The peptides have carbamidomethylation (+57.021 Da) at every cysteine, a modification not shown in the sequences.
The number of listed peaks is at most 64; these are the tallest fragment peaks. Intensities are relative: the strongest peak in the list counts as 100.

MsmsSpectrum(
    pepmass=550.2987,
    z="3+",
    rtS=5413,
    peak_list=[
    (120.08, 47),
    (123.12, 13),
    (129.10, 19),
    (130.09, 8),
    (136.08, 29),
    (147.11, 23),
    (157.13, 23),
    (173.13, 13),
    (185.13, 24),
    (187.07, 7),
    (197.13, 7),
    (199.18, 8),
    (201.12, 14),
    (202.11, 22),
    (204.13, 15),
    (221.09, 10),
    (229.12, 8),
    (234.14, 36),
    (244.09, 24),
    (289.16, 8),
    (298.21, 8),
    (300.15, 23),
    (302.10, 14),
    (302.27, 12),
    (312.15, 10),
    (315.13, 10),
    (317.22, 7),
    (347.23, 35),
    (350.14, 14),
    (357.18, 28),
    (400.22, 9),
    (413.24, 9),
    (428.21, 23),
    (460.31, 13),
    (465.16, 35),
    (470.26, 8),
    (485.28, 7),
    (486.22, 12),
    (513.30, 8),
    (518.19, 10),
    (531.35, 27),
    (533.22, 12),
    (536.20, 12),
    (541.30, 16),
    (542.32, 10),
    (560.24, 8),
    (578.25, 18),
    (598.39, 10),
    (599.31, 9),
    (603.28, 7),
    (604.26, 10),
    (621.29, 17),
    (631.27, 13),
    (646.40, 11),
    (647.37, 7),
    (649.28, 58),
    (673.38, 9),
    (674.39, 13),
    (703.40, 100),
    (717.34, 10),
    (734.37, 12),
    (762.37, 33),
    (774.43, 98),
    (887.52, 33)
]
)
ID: YGEDIAILAGDALLSK [near certain]
Modified residues: none; Molecular formula: C74H121N17O25; Calculated mass: 1647.8720 Da; Share of listed intensity explained: 70%; Backbone bonds with an ion: 13 of 15; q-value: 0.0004; Source protein: Geranylgeranyl pyrophosphate synthase, chloroplast (GGPPS1, D7FWT5); Residues: 214-229; Taxon: Ectocarpus siliculosus
What each peak is:
703.40  y7
774.43  y8
649.28  b6
234.14  y2
347.23  y3
465.16  b4
762.37  b7
887.52  y9
136.08  imm Y
357.18  internal LAGD
531.35  y5
185.13  internal IA
244.09  internal AGD
147.11  y1
157.13  internal IA-CO
300.15  internal DIA
129.10  y1-H2O
578.25  b5
621.29  a6
302.10  internal GED
201.12  internal LS
350.14  b3
173.13  internal LS-CO
631.27  b6-H2O
460.31  y4
734.37  a7
315.13  internal AGDA
221.09  b2
413.24  internal DIAI
298.21  internal IAI
130.09  y1-NH3
229.12  internal DI
560.24  b5-H2O
187.07  internal GE

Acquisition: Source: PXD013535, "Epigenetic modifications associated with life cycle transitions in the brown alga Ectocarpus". Taxon: Ectocarpus siliculosus. Histones acid-extracted from isolated nuclei, TCA-precipitated, separated on 14% SDS-PAGE; bands excised and digested with trypsin/LysC (or chymotrypsin, ArgC, elastase); nanoLC-MS/MS on Q Exactive HF-X or TripleTOF 6600, Mascot search. The digestion used trypsin. Note that the data were acquired on Q Exactive HF-X with HCD fragmentation.